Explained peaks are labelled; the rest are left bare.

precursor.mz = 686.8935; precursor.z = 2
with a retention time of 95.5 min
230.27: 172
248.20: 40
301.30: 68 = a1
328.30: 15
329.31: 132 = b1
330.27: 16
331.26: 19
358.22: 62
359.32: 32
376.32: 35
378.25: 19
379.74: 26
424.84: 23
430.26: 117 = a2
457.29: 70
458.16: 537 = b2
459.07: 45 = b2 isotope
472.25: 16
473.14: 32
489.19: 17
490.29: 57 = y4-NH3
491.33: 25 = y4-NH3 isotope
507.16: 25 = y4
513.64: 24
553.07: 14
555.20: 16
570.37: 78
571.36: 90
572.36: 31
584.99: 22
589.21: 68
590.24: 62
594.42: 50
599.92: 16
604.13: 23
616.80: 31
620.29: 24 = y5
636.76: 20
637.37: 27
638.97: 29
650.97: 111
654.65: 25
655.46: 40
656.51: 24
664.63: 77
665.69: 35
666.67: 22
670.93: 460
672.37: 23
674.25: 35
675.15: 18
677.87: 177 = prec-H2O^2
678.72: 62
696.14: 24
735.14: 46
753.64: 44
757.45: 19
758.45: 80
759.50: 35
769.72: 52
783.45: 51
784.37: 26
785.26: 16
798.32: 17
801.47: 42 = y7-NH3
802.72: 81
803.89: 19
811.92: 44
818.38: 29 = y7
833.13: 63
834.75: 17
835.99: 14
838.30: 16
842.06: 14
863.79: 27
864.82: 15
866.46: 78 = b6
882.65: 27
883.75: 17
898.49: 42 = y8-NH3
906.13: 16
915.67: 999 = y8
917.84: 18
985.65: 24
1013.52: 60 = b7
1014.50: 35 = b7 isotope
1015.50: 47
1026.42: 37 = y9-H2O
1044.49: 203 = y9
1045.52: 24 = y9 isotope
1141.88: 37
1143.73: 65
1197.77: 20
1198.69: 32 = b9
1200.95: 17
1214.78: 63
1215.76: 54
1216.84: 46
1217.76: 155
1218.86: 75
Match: [TMT6plex]-VEPPTLFQGR (99%)
Modifications: a TMT 6/10/11-plex tag on the N-terminus; Monoisotopic mass: 1371.7713 Da; Error: +0.8 ppm; Matched intensity: 44%; Backbone bonds with an ion: 7 of 9; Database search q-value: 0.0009; Order not fixed by the main ion series: P4-T5, Q8-G9

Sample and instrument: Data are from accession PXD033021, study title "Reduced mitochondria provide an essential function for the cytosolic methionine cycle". The sample analysed here came from Paratrimastix pyriformis. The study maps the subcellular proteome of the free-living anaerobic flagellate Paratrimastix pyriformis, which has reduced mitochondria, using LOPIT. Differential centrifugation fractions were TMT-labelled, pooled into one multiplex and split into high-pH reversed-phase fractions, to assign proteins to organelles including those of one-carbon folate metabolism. Sample conditions: material: cells; tmt channels: differential centrifugation subcellular fractions (LOPIT). The proteins underwent trypsin digestion. The fragmentation method was CID, and the measurements were made on Orbitrap Fusion. Fragment m/z values are accurate only to about 0.5.